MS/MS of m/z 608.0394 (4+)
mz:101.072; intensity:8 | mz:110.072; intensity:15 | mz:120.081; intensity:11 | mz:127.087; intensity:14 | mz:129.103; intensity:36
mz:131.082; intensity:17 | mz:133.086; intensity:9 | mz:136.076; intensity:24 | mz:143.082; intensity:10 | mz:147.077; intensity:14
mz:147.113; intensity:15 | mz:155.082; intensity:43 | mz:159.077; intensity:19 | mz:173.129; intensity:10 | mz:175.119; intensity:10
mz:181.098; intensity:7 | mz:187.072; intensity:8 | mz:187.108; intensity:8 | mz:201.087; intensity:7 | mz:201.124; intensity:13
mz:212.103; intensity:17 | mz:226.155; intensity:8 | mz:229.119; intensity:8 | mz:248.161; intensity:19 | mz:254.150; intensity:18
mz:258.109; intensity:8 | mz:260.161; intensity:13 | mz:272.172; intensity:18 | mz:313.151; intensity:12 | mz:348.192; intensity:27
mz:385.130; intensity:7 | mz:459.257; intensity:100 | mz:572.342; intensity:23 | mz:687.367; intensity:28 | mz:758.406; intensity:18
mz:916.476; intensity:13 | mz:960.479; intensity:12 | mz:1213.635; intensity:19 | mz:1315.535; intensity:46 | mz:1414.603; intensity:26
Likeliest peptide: SC[Carbamidomethyl]HNVTDRSEEVVSAADIPNTK, 90%
Precursor mass error: -0.2 ppm; Explained intensity: 64%; Bond coverage: 10 of 21; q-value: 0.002; Organism: Mus musculus; Specificity: one end was not made by the enzyme; Order taken from the database: S1-H3, N4-E11, S14-A15, P19-N20
Annotated peaks:
110.07 imm(H)
129.10 y1-18
131.08 SA-28 internal
143.08 AA internal
147.11 y1
159.08 SA internal
173.13 VT-28 internal
187.07 AD internal
187.11 VS internal
201.12 VT internal
212.10 PN internal
229.12 EV internal
248.16 y2
258.11 AAD internal
313.15 PNT internal
385.13 b3
459.26 y4
572.34 y5
687.37 y6
758.41 y7
916.48 y9
1315.54 b11
1414.60 b12

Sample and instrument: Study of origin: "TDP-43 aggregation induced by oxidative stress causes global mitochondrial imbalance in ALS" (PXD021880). The sample was obtained from Mus musculus. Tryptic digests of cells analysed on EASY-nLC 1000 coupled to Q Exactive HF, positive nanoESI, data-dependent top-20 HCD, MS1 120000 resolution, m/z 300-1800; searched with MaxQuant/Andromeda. Protease used: trypsin. Which instrument? Q Exactive HF. Fragment m/z values are singly charged equivalents where a charge could be assigned, and as recorded otherwise.